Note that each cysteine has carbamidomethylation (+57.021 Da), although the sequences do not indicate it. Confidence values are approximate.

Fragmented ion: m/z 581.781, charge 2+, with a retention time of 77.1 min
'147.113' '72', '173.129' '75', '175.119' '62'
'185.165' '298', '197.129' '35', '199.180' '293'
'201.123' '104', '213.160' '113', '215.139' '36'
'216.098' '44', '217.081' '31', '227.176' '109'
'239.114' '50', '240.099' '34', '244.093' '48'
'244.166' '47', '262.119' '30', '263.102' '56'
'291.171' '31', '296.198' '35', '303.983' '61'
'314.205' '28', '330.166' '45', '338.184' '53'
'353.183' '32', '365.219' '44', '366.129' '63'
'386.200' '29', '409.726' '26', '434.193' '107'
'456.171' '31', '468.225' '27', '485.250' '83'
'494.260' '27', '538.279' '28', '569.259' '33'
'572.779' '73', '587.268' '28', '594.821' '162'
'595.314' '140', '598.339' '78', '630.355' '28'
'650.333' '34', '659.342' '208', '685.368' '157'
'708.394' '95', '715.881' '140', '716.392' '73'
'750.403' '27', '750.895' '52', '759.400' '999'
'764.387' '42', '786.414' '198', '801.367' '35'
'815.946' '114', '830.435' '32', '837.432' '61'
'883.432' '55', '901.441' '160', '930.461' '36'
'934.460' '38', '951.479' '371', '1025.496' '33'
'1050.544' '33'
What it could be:
  GGFDTSLFYR (high)
Molecular formula: C54H75N13O16; Share of listed intensity explained: 17%; Bonds covered: 7 of 9; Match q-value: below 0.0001; Taxon: Bos taurus; Measured neutral mass: 1161.547 Da; Order not shown by the fragments: G1-F3
Peaks accounted for: y1 175.119 | b3 262.119 | y2 338.184 | y3-NH3 468.225 | y3 485.250 | parent-H2O++ 572.779 | y4 598.339 | y5 685.368 | y6 786.414 | y7-H2O 883.432 | y7 901.441

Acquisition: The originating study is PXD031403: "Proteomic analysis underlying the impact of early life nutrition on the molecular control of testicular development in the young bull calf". Material from Bos taurus was analysed. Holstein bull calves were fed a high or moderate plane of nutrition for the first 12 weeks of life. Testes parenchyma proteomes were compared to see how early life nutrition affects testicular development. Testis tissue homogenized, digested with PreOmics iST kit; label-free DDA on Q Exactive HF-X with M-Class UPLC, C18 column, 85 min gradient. The sample: material: testes parenchyma. The peptides come from proteins digested with trypsin. The spectra were recorded with HCD fragmentation.